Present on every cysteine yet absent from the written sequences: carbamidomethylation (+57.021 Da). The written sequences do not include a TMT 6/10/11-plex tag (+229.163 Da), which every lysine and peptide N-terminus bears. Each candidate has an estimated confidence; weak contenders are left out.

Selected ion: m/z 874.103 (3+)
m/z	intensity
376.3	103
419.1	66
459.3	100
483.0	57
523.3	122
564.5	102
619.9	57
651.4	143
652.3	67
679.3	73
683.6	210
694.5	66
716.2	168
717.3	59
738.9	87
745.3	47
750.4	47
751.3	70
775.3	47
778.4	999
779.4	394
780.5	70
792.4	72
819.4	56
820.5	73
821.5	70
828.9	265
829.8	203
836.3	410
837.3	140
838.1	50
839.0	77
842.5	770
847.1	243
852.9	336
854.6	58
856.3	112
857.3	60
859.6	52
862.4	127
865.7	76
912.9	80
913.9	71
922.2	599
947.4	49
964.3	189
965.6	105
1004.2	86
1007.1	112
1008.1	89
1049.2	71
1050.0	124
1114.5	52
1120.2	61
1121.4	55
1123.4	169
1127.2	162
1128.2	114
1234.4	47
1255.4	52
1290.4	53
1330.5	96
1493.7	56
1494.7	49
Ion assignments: y1 376.3; y2 523.3; y3 651.4; y5 836.3; y6 964.3; y7^2+ 564.5; y8 1255.4; y14^2+ 922.2; b4 679.3; b5 778.4; b10 1234.4; b11^2+ 683.6; b12 1493.7; b13^2+ 828.9; b18^2+ 1123.4; y5-NH3 819.4; y6-NH3 947.4; y3 13C 652.3; y5 13C 837.3; b12 13C 1494.7
Candidate sequences:
1) TSNFVPSSANMQYQGQQM(ox)K	99%
Molecular formula: C106[13C]8H180N28[15N]2O36S2
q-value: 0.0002
Source protein: RNA-binding protein 33 (RBM33, Q96EV2)
Residues: 890-908
Species: Homo sapiens
Measured neutral mass: 2619.287 Da
Stretches of unproven order: T1-F4, P6-N10, G15-Q16

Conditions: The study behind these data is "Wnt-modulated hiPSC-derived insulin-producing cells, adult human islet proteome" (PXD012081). The sample originates from Homo sapiens. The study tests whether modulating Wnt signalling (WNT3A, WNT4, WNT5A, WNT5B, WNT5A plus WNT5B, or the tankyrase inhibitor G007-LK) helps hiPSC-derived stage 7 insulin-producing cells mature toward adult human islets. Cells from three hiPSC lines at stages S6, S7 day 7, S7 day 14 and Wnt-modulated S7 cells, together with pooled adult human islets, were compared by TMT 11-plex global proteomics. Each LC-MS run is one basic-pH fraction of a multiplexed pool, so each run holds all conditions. Sample conditions: run type: fraction series; material: hiPSC-derived pancreatic endocrine cells and adult pancreatic islets (mixed in TMT pool); extract: basic pH reversed-phase peptide fraction. Digestion: trypsin. How were the spectra acquired? On Orbitrap Fusion, using CID. MS2 resolution: low (0.5 m/z tolerance).